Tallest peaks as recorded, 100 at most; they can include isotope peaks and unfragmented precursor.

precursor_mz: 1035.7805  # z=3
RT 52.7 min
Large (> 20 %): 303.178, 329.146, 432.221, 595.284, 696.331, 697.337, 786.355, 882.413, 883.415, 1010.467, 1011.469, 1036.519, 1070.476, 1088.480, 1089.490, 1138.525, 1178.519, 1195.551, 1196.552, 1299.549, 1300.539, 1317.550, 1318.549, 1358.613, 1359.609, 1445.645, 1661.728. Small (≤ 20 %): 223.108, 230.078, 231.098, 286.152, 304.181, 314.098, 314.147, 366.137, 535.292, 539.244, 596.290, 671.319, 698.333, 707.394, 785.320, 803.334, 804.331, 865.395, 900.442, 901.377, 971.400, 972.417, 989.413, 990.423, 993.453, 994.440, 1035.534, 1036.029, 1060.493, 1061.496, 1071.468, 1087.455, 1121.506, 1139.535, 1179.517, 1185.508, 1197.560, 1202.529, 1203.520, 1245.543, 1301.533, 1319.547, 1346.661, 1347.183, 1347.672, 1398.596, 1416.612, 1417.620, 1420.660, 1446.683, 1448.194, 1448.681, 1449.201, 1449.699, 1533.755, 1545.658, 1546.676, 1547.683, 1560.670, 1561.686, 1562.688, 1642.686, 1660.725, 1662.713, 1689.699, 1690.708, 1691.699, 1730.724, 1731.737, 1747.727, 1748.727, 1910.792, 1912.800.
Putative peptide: ETWDDRWVNDVEDSYGQQWTYEQR
Estimated confidence: confident
Calculated monoisotopic mass: 3104.3173 Da
Error: +0.8 ppm
Bonds covered: 18 of 23
Protein match: Sodium/potassium-transporting ATPase subunit alpha-1 (Atp1a1, Q8VDN2)
Residues: 888-911
Taxon: Mus musculus
Order not fixed by the main ion series: E1-T2, W3-R6, Q23-R24
Explained peaks: 882.41 = y(6); 1195.55 = y(9); 696.33 = y(5); 1196.55 = y(9) M+1; 303.18 = y(2); 595.28 = y(4); 1010.47 = y(7); 1317.55 = b(10); 432.22 = y(3); 883.42 = y(6) M+1; 1318.55 = b(10) M+1; 1088.48 = b(8); 697.34 = y(5) M+1; 1445.65 = y(11); 1011.47 = y(7) M+1; 1089.49 = b(8) M+1; 1070.48 = b(8)-H2O; 1299.55 = b(10)-H2O; 1178.52 = y(9)-NH3; 1359.61 = y(10) M+1; 1358.61 = y(10); 1138.53 = y(8); 329.15 = int(VND); 1561.69 = y(12) M+1; 1197.56 = y(9) M+2; 230.08 = int(ND); 989.41 = b(7); 1689.70 = y(13); 1416.61 = b(11); 1417.62 = b(11) M+1; 286.15 = y(2)-NH3; 1545.66 = b(12); 993.45 = y(7)-NH3; 596.29 = y(4) M+1; 1690.71 = y(13) M+1; 803.33 = b(6); 1560.67 = y(12); 1319.55 = b(10) M+2; 1747.73 = b(14); 1202.53 = b(9); 1179.52 = y(9)-NH3 M+1; 314.15 = int(GQQ); 971.40 = b(7)-H2O; 1139.54 = y(8) M+1; 304.18 = y(2) M+1; 1748.73 = b(14) M+1; 804.33 = b(6) M+1; 1691.70 = y(13) M+2; 785.32 = b(6)-H2O; 1562.69 = y(12) M+2; 231.10 = b(2); 1910.79 = b(15); 1121.51 = y(8)-NH3; 1185.51 = b(9)-NH3; 1398.60 = b(11)-H2O; 1642.69 = b(13)-H2O; 990.42 = b(7) M+1

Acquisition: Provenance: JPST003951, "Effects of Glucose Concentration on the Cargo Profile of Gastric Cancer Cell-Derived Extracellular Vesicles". organism=Mus musculus. Recorded for this sample: strain: GAN-KP gastric cancer cells; material: extracellular vesicles from conditioned medium. Cleavage enzyme: trypsin. Instrument: Q Exactive.